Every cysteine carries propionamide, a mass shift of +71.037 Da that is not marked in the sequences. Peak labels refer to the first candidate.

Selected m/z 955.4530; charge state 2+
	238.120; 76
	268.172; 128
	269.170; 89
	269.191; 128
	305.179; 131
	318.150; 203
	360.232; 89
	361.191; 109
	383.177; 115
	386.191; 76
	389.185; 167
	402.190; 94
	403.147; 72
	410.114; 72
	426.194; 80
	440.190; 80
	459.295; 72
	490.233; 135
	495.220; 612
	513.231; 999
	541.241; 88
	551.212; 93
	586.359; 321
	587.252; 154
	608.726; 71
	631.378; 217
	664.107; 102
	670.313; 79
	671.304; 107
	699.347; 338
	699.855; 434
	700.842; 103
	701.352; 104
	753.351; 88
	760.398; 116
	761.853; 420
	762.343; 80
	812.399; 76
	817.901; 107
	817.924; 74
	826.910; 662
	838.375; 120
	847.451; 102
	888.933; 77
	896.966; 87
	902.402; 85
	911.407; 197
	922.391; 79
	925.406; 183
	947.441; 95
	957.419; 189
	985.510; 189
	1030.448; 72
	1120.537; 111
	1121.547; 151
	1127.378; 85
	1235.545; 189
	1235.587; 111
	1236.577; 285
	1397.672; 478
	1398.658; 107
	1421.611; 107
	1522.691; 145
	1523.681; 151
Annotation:
m/z 305.179: y3 +GTK
m/z 586.359: y6 +PAL
m/z 760.398: y7 +C
m/z 985.510: y10 +PGA
m/z 1397.672: y16
m/z 699.347: y16^2
m/z 826.910: y19^2 +PSA
m/z 513.231: b6
m/z 838.375: b11
m/z 925.406: b12 +S
m/z 1421.611: b17
m/z 817.901: y19-18^2
m/z 495.220: b6-18
m/z 699.855: y16^2 isotope
Possible identities: {"GAEPSAPGGGGSPGACPALGTK": "90%"}
Formula: C79H128N24O29S; Calculated mass: 1908.9000 Da; Mass error: -4.5 ppm; Intensity explained: 45%; Specificity: one end was not made by the enzyme

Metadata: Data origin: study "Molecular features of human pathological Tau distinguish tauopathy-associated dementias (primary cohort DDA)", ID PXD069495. Biological source: Homo sapiens. The sample: material: cerebral cortex; clinical group: chronic traumatic encephalopathy; extract: sarkosyl-insoluble fraction. The proteins underwent trypsin digestion. Measurements were performed with timsTOF Pro as the instrument.